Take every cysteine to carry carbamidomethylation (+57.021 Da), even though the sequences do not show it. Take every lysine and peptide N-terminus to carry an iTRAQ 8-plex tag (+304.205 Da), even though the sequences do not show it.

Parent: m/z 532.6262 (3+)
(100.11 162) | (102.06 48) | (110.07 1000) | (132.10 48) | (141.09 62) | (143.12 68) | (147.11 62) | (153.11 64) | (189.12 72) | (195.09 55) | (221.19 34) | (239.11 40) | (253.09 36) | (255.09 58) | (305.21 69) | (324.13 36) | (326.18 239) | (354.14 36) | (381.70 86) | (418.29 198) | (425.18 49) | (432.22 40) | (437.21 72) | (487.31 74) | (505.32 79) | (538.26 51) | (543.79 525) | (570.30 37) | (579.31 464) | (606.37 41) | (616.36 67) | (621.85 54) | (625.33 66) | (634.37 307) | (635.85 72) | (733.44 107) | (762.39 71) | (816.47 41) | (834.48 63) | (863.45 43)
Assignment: ISEVTHDAIHGL (0.99)
Calculated mass: 1594.8622 Da | Bonds covered: 11 of 11 | Source protein: Putative leucine-rich glioma-inactivated protein 1-like (C7M84_006289, A0A3R7MFS1) | Protein positions: 55-66 | Measured neutral mass: 1594.857 Da | Stretches of unproven order: none
Annotation: 102.06 [imm(E)], 110.07 [imm(H)], 132.10 [y1], 189.12 [y2], 195.09 [internal-HG], 239.11 [internal-TH], 253.09 [internal-HD], 324.13 [internal-HDA], 326.18 [y3], 354.14 [internal-THD], 381.70 [y7++], 418.29 [b1], 425.18 [internal-THDA], 432.22 [y8++], 437.21 [internal-HDAI], 487.31 [b2-H2O], 505.32 [b2], 543.79 [b7++], 570.30 [b8-H2O++], 579.31 [b8++], 606.37 [a3], 616.36 [b3-H2O], 625.33 [y6], 634.37 [b3], 635.85 [b9++], 733.44 [b4], 762.39 [y7], 816.47 [b5-H2O], 834.48 [b5], 863.45 [y8]

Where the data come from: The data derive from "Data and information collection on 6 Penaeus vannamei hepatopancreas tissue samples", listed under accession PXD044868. This one is from Penaeus vannamei. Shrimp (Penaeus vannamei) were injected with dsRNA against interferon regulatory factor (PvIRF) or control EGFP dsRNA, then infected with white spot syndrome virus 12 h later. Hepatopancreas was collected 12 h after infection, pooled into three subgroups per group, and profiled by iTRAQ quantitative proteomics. Proteins were subjected to digestion with trypsin. Tandem mass spectra were obtained on Q Exactive HF.